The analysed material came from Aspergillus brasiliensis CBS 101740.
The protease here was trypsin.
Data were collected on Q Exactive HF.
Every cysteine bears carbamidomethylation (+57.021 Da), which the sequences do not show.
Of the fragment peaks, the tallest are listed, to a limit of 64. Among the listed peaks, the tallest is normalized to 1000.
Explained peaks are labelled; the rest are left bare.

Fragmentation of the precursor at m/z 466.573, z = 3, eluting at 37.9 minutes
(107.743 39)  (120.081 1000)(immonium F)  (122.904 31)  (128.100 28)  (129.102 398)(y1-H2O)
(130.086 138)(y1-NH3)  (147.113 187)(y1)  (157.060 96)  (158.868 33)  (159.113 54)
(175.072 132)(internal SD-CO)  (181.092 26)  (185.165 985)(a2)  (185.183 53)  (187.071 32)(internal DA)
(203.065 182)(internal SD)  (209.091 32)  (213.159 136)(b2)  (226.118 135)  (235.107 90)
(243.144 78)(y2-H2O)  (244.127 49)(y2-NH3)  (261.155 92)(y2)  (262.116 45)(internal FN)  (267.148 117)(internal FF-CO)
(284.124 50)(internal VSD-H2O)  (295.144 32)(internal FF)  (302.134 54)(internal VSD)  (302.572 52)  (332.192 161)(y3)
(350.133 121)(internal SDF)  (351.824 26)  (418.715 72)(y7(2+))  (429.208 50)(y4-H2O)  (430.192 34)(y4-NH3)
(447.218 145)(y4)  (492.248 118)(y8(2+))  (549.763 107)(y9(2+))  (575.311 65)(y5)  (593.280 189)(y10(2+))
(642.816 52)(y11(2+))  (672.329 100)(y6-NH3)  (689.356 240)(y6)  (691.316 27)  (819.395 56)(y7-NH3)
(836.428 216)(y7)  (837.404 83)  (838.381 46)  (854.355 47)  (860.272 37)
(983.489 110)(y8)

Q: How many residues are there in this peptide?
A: Residues: 12.

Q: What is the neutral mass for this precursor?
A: Subtract 1.00728 from the m/z and multiply the result by 3: 1396.697 Da.

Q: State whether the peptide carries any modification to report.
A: No, there is none to report.

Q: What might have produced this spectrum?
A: LVSDFFNKDANK (very high, 99%)

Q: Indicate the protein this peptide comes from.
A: Endoplasmic reticulum chaperone BIP (ASPBRDRAFT_54786, A0A1L9UND1), residues 347 to 358.

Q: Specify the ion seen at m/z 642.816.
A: m/z 642.816 is labelled y11(2+), which refers to the last 11 residues (VSDFFNKDANK), charge 2+.

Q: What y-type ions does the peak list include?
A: y1, y2, y3, y4, y5, y6, y7, y8, y9, y10 and y11.